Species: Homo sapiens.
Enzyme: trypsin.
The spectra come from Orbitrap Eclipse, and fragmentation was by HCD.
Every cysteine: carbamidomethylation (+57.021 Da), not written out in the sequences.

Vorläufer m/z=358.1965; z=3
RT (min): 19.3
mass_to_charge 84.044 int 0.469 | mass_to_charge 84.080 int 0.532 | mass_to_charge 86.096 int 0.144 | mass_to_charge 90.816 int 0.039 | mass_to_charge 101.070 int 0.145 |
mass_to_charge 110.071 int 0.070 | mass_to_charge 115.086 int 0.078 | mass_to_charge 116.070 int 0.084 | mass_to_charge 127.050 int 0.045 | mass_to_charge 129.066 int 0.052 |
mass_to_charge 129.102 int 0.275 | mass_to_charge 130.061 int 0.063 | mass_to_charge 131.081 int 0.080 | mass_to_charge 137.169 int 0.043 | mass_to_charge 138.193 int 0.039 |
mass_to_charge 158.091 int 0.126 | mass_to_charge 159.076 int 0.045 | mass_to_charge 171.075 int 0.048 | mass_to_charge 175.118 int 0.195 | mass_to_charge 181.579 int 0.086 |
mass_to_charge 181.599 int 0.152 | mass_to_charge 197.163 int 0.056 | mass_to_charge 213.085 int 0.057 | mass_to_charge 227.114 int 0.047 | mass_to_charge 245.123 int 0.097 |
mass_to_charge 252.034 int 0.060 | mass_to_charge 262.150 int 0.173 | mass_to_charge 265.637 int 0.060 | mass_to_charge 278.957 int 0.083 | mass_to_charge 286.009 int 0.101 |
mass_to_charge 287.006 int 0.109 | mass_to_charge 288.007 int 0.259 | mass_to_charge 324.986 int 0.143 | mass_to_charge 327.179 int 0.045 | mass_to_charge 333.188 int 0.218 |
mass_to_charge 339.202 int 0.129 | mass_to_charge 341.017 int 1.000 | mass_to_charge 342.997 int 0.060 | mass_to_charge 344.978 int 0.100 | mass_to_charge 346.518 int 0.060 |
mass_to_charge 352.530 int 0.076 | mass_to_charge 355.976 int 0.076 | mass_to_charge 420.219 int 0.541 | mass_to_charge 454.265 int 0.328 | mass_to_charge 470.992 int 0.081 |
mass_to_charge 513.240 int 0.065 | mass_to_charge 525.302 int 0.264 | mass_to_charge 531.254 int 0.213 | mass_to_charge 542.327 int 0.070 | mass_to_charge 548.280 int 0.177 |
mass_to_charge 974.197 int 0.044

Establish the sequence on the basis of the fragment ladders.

Precursor: m/z 358.1965; charge: 3+; neutral mass: 1071.568 Da.

The y series is read from the C-terminus and starts from water plus a proton (19.018):
y1 175.118: +156.100 = R
y2 262.150: +87.032 = S
y3 333.188: +71.038 = A
y4 420.219: +87.031 = S
y5 548.280: +128.061 = Q
The last y ion falls 524.29 short of MH+, which corresponds to an unassigned stretch

b ions read from the N-terminal end; the starting point is a proton (1.007):
b ion 454.265: +453.258 = an unassigned stretch
b ion 525.302: +71.037 = A

Sequence with mass gaps: <453.258>AQSASR.

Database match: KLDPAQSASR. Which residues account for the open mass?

453.258 = KLDP (calculated 453.259)
The whole peptide comes to 1071.567 Da, against 1071.568 measured.

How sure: 99%
Assignments: {"420.219": "y4", "84.080": "immonium K-17", "84.044": "immonium Q-17", "454.265": "b4", "525.302": "b5", "333.188": "y3", "531.254": "y5-17", "175.118": "y1", "548.280": "y5", "262.150": "y2", "101.070": "immonium Q", "86.096": "immonium L/I", "339.202": "b3-18", "158.091": "y1-17", "245.123": "y2-17", "265.637": "y5-18(2+)"}